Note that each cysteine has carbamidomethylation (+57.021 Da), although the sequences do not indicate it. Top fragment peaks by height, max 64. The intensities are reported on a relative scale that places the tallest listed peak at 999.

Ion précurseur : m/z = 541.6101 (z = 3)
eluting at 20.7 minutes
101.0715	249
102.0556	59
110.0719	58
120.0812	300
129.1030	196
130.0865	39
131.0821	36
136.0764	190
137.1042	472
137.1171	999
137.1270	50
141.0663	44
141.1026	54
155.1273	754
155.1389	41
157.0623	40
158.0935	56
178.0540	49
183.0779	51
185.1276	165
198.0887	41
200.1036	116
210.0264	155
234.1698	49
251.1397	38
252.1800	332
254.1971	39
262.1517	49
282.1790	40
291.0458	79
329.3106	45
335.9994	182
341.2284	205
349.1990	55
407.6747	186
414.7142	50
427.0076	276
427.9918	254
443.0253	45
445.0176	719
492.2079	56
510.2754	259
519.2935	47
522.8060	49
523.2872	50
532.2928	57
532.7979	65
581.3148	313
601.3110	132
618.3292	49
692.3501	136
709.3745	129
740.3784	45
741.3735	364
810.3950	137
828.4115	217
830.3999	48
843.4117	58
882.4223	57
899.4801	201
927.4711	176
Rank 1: K(+8)TESFQNAQAGSNPK(+8) (prob. 99%)
Calculated monoisotopic mass: 1621.8031 Da | Precursor error: +3.3 ppm | Intensity explained: 41% | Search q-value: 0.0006 | Protein match: A-kinase anchor protein 1, mitochondrial (AKAP1, Q92667) | Position in protein: 589-603 | Observed mass: 1621.808 Da
Ions assigned: 101.07 immonium Q, 102.06 immonium E, 120.08 immonium F, 137.12 y1-H2O, 155.13 y1, 234.17 y2-H2O, 252.18 y2, 349.20 b3-H2O, 492.21 internal ESFQ, 510.28 y5, 581.31 y6, 601.31 b5, 692.35 y7-NH3, 709.37 y7, 843.41 b7

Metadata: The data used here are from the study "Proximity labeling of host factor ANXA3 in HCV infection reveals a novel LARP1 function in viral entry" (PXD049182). Experimental condition: organism: Homo sapiens; hepatitis C virus; strain: Huh7.5; material: cell lysate streptavidin pull-down; extract: biotinylated proteins, streptavidin enrichment, in-gel trypsin digest. Proteins were digested with trypsin. Fragmentation: HCD; instrument: Q Exactive.